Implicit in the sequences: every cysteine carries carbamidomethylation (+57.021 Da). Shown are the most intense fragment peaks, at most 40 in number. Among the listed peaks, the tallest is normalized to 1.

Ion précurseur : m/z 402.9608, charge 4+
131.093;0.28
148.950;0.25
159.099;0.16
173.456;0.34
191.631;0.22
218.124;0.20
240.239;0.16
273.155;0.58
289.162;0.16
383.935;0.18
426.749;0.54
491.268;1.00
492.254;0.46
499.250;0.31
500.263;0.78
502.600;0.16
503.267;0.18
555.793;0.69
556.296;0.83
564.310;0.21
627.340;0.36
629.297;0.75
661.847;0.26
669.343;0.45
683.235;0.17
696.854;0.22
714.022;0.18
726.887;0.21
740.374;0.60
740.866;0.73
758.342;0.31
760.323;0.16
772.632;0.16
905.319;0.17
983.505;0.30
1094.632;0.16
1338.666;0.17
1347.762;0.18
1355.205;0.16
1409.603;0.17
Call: SAPEPKKPEENPASK
Reliability: 0.99
Modifications: none; Calculated monoisotopic mass: 1607.8155 Da; Matched intensity: 66%; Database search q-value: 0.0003; Protein match: Eukaryotic translation initiation factor 4B (Eif4b, Q8BGD9); Protein positions: 572-586; Taxon: Mus musculus; Observed mass: 1607.814 Da; Stretches of unproven order: A2-P3, E4-P5, K7-P8, N11-P12
Annotation: c9^2 491.268, z10^2 556.296, z5 500.263, z6 629.297, c10^2 555.793, c14^2 740.374, c3 273.155, c8^2 426.749, z9^2 492.254, z12^2 669.343, c6 627.340, c5 499.250, z7 758.342, z9 983.505, z1 131.093, c13^2 696.854, z2 218.124, z14^3 502.600, z3 289.162

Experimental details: This one is from Mus musculus. The sample: run type: fraction series; strain: C57BL/6; material: hippocampus; extract: synaptosome fraction; treatment: DSSO cross-linking; fraction: SCX fraction 17. Cleaved with trypsin. Acquisition details: instrument LTQ Orbitrap Elite, fragmentation ETD.